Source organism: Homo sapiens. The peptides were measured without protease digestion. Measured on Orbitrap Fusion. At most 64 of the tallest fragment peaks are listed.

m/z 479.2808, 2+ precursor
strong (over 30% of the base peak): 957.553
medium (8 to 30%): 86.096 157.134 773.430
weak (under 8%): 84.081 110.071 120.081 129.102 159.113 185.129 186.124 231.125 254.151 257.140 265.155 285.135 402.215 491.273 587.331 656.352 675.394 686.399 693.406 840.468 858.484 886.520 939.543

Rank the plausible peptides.
ALSVGKHFV, probability 99%

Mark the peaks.
prec = 957.553; y7 = 773.430; a2 = 157.134; imm. L/I = 86.096; y5 = 587.331; y3 = 402.215; b2 = 185.129; imm. F = 120.081; imm. H = 110.071; b7-H2O = 675.394; b8 = 840.468; y6 = 686.399; y2 = 265.155; imm. K-NH3 = 84.081; b7 = 693.406; y8 = 886.520; b3-H2O = 254.151

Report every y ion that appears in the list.
y2, y3, y5, y6, y7 and y8.

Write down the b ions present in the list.
b2, b7 and b8.